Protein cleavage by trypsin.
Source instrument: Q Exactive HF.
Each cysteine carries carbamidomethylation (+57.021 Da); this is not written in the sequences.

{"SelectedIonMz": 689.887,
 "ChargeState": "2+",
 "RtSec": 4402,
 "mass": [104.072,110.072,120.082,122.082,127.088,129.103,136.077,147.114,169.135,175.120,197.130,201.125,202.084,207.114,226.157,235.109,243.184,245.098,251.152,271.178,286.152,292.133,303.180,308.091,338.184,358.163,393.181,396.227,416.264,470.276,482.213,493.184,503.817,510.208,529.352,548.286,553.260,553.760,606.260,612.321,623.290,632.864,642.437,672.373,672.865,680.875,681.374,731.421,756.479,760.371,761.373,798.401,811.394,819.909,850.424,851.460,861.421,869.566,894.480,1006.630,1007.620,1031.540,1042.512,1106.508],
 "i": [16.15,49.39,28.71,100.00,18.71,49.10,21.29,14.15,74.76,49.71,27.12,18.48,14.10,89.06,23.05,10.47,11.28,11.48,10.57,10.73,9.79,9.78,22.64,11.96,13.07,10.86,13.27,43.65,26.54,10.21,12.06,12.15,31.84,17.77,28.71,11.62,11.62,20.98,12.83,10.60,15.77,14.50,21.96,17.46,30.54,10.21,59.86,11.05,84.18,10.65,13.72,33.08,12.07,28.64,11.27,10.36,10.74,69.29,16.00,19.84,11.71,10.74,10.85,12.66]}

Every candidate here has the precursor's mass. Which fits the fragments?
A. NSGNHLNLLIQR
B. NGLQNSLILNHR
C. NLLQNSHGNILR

The answer is A. b and y ions matched to peaks: 14 for A, 2 for B and 2 for C.

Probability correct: 99%
Fragment annotation: 175.12 (y1+) | 303.18 (y2+) | 416.26 (y3+) | 529.35 (y4+) | 642.44 (y5+) | 756.48 (y6+) | 869.57 (y7+) | 1006.63 (y8+) | 503.82 (y8++) | 632.86 (y11++) | 202.08 (b2+) | 510.21 (b5+) | 623.29 (b6+) | 850.42 (b8+) | 286.15 (y2-NH3+) | 493.18 (b5-NH3+) | 606.26 (b6-NH3+) | 482.21 (a5+) | 680.88 (parent-H2O++) | 681.37 (parent-NH3++) | 110.07 (immonium H)